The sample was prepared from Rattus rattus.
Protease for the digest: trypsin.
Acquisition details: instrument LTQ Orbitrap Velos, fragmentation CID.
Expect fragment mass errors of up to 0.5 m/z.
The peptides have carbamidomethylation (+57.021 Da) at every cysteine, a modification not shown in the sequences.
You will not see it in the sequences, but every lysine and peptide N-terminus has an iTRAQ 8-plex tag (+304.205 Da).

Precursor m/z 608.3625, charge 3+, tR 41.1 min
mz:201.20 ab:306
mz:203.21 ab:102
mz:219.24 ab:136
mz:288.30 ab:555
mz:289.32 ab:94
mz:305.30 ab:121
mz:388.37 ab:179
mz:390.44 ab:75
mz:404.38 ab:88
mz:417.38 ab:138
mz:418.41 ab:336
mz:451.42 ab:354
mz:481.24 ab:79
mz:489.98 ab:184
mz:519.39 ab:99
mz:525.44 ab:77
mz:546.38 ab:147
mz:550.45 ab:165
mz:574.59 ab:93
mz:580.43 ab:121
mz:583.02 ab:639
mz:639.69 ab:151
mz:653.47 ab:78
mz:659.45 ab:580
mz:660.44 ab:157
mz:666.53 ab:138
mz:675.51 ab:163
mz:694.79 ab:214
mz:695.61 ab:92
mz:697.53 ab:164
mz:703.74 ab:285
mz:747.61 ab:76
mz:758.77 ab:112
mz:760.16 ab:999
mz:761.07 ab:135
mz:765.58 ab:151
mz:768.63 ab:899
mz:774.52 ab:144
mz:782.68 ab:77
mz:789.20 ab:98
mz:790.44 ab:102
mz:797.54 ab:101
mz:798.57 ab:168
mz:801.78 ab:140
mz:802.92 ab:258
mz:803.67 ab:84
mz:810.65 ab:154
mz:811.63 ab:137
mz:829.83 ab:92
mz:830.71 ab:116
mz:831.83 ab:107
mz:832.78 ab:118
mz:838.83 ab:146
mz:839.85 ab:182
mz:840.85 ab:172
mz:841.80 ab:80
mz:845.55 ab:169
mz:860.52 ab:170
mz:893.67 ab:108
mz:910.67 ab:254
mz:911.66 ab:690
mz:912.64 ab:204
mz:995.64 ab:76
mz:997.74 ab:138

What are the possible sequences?
* LQKADIEEIR (0.99)

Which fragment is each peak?
ion	m/z
y2	288.30
y3	417.38
y5	659.45
y6	774.52
y7	845.55
y9²⁺	703.74
b1	418.41
b3²⁺	489.98
b4²⁺	525.44
b5²⁺	583.02
b8²⁺	768.63
a1	390.44
y4 or b2	546.38
y8²⁺ or b6²⁺	639.69
y5 13C	660.44

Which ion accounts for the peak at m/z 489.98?
The ion observed at m/z 489.98 is b3²⁺. It represents the first 3 residues (LQK), charge 2+.